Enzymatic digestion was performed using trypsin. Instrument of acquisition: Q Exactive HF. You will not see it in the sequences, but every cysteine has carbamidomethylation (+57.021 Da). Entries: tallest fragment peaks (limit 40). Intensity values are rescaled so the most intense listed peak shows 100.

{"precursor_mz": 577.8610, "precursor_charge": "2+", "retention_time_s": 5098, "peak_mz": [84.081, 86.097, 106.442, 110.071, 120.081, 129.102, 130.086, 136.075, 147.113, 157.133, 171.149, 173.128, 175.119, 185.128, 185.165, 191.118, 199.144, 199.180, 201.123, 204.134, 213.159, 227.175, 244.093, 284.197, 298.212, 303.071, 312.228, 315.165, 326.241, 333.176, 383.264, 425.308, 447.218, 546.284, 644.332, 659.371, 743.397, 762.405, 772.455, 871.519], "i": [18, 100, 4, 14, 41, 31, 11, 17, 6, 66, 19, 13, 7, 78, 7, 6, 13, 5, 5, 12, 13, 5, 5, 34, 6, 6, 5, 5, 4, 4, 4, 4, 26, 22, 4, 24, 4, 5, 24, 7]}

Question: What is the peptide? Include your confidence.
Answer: AIVVLLVNEGK, 0.99

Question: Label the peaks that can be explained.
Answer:
84.081,immonium K-NH3
86.097,immonium L/I
129.102,y1-H2O
130.086,y1-NH3
147.113,y1
157.133,a2
171.149,int(VV-CO)
185.128,b2
185.165,int(IV-CO)
199.144,int(VV)
199.180,int(LL-CO)
204.134,y2
213.159,int(IV)
227.175,int(LL)
244.093,int(NE)
284.197,b3
312.228,int(IVV)
315.165,y3-H2O
326.241,int(VLL)
333.176,y3
383.264,b4
447.218,y4
546.284,y5
659.371,y6
772.455,y7
871.519,y8

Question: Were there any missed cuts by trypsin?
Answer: Count: 0.

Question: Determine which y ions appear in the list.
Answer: y1, y2, y3, y4, y5, y6, y7 and y8.